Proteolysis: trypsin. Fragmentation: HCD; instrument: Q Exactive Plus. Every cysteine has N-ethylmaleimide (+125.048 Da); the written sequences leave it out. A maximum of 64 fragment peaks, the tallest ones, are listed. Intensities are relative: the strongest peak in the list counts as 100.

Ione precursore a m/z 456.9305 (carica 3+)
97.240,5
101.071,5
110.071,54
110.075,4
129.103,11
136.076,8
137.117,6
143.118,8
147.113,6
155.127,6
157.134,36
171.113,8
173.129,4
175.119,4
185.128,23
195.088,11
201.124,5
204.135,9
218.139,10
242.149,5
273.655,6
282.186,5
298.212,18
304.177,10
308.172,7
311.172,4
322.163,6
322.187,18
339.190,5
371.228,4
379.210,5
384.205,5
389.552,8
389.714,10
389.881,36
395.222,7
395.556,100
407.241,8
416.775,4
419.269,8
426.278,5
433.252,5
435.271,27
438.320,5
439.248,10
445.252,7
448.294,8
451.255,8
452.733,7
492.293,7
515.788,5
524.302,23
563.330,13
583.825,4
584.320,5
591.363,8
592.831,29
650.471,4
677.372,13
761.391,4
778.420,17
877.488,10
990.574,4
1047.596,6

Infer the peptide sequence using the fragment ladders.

The precursor m/z of 456.9305 at charge 3+ translates to a neutral mass of 1367.770 Da.

The y ladder begins at 19.018 (water plus a proton) and is read from the C-terminus:
y? 298.212: +279.194 = an unread stretch
y? 435.271: +137.059 = H
y? 563.330: +128.059 = Q
y? 677.372: +114.042 = N
y? 778.420: +101.048 = T
y? 877.488: +99.068 = V
y? 990.574: +113.086 = L/I
y? 1047.596: +57.022 = G
From the last y ion up to MH+: 321.18 = an unread stretch

b ladder, starting at 1.007 for a proton, read from the N-terminus:
b2 185.128: +184.121 = tentatively A + L/I, order unknown
b3 322.187: +137.059 = H
b4 379.210: +57.023 = G
b5 492.293: +113.083 = L/I
b6 591.363: +99.070 = V

That gives {184.121}HGLVTNQH{279.194}; these steps do not settle the rest. Each L may be isoleucine.

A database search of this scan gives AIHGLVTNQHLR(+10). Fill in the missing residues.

Gap 184.121 -> AI (184.121)
Gap 279.194 -> LR(+10) (279.193)
The whole peptide comes to 1367.766 Da, against 1367.770 measured.

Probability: 99%
Fragment assignments:
| m/z | ion |
|---|---|
| 101.071 | imm Q |
| 110.071 | imm H |
| 143.118 | internal GL-CO |
| 157.134 | a2+ |
| 171.113 | internal GL |
| 173.129 | internal VT-CO |
| 185.128 | b2+ |
| 195.088 | internal HG |
| 201.124 | internal VT |
| 218.139 | y3++ |
| 273.655 | y4-NH3++ |
| 298.212 | y2+ |
| 304.177 | b3-H2O+ |
| 308.172 | internal IHG |
| 322.187 | b3+ |
| 339.190 | y5++ |
| 371.228 | internal GLVT |
| 379.210 | b4+ |
| 389.714 | y6++ |
| 395.556 | y10+++ |
| 407.241 | internal HGLV |
| 433.252 | y11+++ |
| 435.271 | y3+ |
| 439.248 | y7++ |
| 451.255 | p-NH3+++ |
| 492.293 | b5+ |
| 515.788 | y9-NH3++ |
| 524.302 | y9++ |
| 563.330 | y4+ |
| 583.825 | b11-H2O++ |
| 584.320 | b11-NH3++ |
| 591.363 | b6+ |
| 592.831 | b11++ |
| 677.372 | y5+ |
| 761.391 | y6-NH3+ |
| 778.420 | y6+ |
| 877.488 | y7+ |
| 990.574 | y8+ |
| 1047.596 | y9+ |